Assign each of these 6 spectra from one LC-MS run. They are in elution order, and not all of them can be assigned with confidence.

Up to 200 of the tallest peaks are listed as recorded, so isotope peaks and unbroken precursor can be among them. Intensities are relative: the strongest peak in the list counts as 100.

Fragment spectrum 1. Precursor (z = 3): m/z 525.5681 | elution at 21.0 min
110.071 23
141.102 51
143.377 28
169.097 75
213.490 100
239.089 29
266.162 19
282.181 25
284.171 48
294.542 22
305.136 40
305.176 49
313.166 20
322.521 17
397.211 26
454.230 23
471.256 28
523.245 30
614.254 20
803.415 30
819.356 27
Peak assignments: 284.171 y2+ +HK, 819.356 y7+, 169.097 b2+ +(+26.02)-AA, 282.181 b3+ +L, 397.211 b4+ +D, 454.230 b5+ +G, 614.254 b6+ +C(+57.02), 266.162 y2-H2O+, 141.102 a2+, 110.071 H immonium
Candidate: (+26.02)-AALDGC(+57.02)AAADSFDHK (confidence 90%)
Modified residues: an acetaldehyde adduct on the N-terminus and carbamidomethylation on C6
Monoisotopic mass: 1573.6831 Da
Bonds covered: 7 of 14

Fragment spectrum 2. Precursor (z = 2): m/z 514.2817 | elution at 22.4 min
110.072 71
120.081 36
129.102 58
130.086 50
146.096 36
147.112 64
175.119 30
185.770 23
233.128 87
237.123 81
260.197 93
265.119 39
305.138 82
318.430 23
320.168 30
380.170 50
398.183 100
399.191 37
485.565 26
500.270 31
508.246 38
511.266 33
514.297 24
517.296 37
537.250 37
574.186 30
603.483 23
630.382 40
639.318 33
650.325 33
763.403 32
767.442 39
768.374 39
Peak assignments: 147.112 y1+ +K, 260.197 y2+ +L, 517.296 y4+ +QE, 630.382 y5+ +I, 767.442 y6+ +H, 398.183 b3+ +(+26.02)-FSH, 511.266 b4+ +I, 639.318 b5+ +Q, 320.168 b5++, 768.374 b6+ +E, 129.102 y1-H2O+, 130.086 y1-NH3+, 500.270 y4-NH3+, 380.170 b3-H2O+, 146.096 a1+, 233.128 a2+, 110.072 H immonium, 120.081 F immonium
Candidate: (+26.02)-FSHIQELK (confidence 85%)
Modified residues: an acetaldehyde adduct on the N-terminus
Monoisotopic mass: 1026.5498 Da
Bonds covered: 6 of 7
From protein: Fatty acid-binding protein, liver-type (G3PK97)
Species: Gasterosteus aculeatus

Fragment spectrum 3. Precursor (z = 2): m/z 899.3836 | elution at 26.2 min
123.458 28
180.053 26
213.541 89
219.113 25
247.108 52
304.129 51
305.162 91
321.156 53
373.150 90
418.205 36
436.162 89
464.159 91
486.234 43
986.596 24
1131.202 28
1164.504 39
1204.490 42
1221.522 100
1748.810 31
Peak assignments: 418.205 y3+ +NER, 1164.504 y9+, 1221.522 y10+ +G, 247.108 b2+ +(+26.02)-YG, 304.129 b3+ +G, 464.159 b4+ +C(+57.02), 1204.490 y10-NH3+, 219.113 a2+, 436.162 a4+
Candidate: (+26.02)-YGGC(+57.02)LGNQNNFENER (confidence 40%)

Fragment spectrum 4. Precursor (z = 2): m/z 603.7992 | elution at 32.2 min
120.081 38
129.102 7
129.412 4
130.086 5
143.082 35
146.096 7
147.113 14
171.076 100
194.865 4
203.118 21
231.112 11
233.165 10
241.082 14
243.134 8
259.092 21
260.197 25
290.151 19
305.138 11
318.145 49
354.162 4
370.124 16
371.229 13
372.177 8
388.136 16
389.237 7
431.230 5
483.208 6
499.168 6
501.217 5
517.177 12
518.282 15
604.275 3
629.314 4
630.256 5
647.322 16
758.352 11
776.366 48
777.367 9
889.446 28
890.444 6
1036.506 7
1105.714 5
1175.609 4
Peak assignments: 147.113 y1+ +K, 260.197 y2+ +L, 389.237 y3+ +E, 518.282 y4+ +E, 647.322 y5+ +E, 776.366 y6+ +E, 889.446 y7+ +I, 1036.506 y8+ +F, 171.076 b2+ +(+26.02)-SG, 318.145 b3+ +F, 431.230 b4+ +I, 129.102 y1-H2O+, 130.086 y1-NH3+, 371.229 y3-H2O+, 629.314 y5-H2O+, 758.352 y6-H2O+, 143.082 a2+, 290.151 a3+, 241.082 internal EE-H2O, 243.134 internal IE, 259.092 internal EE, 370.124 internal EEE-H2O, 372.177 internal IEE, 388.136 internal EEE, 501.217 internal IEEE, 517.177 internal EEEE, 120.081 F immonium, 777.367 y6+ iso1, 890.444 y7+ iso1
Candidate: (+26.02)-SGFIEEEELK (confidence 90%)
Modified residues: an acetaldehyde adduct on the N-terminus
Monoisotopic mass: 1205.5816 Da
Bonds covered: 8 of 9

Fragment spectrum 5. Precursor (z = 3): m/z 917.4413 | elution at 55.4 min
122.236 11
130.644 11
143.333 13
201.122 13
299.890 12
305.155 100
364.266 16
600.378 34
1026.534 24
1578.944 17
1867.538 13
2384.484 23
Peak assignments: 600.378 y6+, 1026.534 y10+, 201.122 b2+ +LS
Candidate: LSSDVTAAAEC(+57.02)AEFSALSSHDGAALLR picked at isotope +1 (confidence 60%)

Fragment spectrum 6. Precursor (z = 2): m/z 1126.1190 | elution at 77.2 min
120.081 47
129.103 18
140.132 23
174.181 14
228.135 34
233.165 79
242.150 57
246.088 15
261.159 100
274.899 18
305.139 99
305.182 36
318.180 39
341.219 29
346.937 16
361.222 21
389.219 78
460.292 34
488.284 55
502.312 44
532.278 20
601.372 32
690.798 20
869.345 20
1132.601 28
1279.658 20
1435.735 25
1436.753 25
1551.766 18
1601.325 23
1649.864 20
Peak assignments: 1132.601 y10+, 1279.658 y11+ +F, 1649.864 y15+, 261.159 b2+ +IF, 502.312 b5+ +LGA, 601.372 b6+ +V, 129.103 y1-H2O+, 233.165 a2+, 228.135 internal GAV, 242.150 internal LGA, 318.180 internal FLG, 341.219 internal LGAV, 389.219 internal FLGA, 120.081 F immonium
Candidate: IFLGAVVDGVFLTDTAEELLK picked at isotope +1 (confidence 90%)
Modified residues: none
Monoisotopic mass: 2249.2195 Da
Bonds covered: 5 of 20

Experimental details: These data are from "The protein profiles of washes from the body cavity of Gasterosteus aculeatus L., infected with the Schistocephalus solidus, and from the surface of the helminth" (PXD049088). The study covers Gasterosteus aculeatus and Schistocephalus solidus. Body cavity and worm surface washes in PBS with protease inhibitors, lyophilised, concentrated on YM-10 filters, reduced/alkylated (TCEP, chloroacetamide), trypsin digested; C18 nanoLC 90 min gradient, Q Exactive HF-X positive mode DDA. Experimental condition: setting: wild-caught, freshwater lake. Protein digestion was performed with trypsin. Measured on Q Exactive HF-X.